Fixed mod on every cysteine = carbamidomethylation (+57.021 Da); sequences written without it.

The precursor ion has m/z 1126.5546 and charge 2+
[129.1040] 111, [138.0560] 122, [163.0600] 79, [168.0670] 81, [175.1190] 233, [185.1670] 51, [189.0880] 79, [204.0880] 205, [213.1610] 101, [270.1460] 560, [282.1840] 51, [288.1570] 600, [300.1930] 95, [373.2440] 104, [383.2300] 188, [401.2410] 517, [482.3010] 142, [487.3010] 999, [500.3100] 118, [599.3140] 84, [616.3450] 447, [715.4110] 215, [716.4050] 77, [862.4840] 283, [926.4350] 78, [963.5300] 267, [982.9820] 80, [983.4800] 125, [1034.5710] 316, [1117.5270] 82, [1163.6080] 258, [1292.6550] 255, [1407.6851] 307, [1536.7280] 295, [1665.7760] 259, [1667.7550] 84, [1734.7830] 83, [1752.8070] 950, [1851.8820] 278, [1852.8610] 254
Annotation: 175.1190 y1, 185.1670 int VL-CO, 189.0880 b2, 213.1610 int VL, 270.1460 b3-H2O, 282.1840 int SVL-H2O, 288.1570 b3, 300.1930 int SVL, 373.2440 a4, 383.2300 b4-H2O, 401.2410 b4, 482.3010 b5-H2O, 487.3010 y4, 500.3100 b5, 599.3140 y5-NH3, 616.3450 y5, 715.4110 y6, 862.4840 y7, 926.4350 y16++, 963.5300 y8, 982.9820 y17++, 983.4800 y17++ 13C, 1034.5710 y9, 1163.6080 y10, 1292.6550 y11, 1407.6851 y12, 1536.7280 y13, 1665.7760 y14, 1734.7830 y15-H2O, 1752.8070 y15, 1851.8820 y16
Possible sequences: {"TSVLVSEEDEEATFVEPSKR": 0.99}
Modifications: none; Chemical formula: C96H154N24O38; Calculated mass: 2251.0856 Da; Precursor error: +4.0 ppm; Bond coverage: 16 of 19; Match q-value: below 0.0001; Measured neutral mass: 2251.095 Da; Residues the ladder does not order: T1-S2, P17-K19

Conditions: Origin (species): Arabidopsis thaliana. The sample: strain: Col-0; genotype: wild type; material: seedlings (cotyledons); treatment: none (no lincomycin); time: 6 days after sowing; extract: soluble protein fraction. Proteolytic enzyme: trypsin. The instrument in this experiment was Q Exactive.